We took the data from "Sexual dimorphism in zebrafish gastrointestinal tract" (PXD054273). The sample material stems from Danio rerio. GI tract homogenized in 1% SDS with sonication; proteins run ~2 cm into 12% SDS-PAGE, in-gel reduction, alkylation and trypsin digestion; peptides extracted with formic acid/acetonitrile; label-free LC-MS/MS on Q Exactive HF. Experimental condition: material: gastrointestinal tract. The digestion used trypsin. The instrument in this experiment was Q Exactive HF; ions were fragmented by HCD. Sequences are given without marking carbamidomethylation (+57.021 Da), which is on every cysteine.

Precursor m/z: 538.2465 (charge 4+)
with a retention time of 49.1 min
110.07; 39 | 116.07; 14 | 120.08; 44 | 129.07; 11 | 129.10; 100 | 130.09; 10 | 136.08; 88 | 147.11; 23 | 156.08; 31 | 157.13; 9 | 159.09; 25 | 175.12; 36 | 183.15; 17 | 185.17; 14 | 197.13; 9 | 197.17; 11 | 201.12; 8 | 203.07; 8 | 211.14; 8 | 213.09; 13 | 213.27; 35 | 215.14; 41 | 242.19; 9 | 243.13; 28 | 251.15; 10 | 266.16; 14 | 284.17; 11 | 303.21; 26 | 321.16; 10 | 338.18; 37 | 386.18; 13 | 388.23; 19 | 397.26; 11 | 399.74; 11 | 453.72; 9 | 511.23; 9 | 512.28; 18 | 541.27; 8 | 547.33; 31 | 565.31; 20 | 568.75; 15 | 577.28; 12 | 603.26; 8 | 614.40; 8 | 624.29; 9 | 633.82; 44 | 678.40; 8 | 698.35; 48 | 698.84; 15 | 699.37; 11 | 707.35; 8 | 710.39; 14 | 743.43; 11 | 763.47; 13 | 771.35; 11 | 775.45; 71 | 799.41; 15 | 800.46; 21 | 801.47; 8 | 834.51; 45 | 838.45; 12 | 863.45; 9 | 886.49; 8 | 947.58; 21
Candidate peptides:
1. PLM[Oxidation]HEFYSDSQTWDIHK (very high, 98%)
Modifications: oxidation on M3; Source protein: Sucrase-isomaltase, intestinal (si, A0AC58HWA7); Position in protein: 703-719; Taxon: Danio rerio
Peak assignments:
129.10  y1-H2O
136.08  imm. Y
120.08  imm. F
110.07  imm. H
159.09  imm. W
147.11  y1
512.28  y4
183.15  a2
568.75  b9++
799.41  y6
266.16  y2-H2O
386.18  b6++
284.17  y2
397.26  y3
771.35  b6
130.09  y1-NH3
624.29  b5
511.23  b8++
211.14  b2
603.26  b10-H2O++
707.35  b6-CH4SO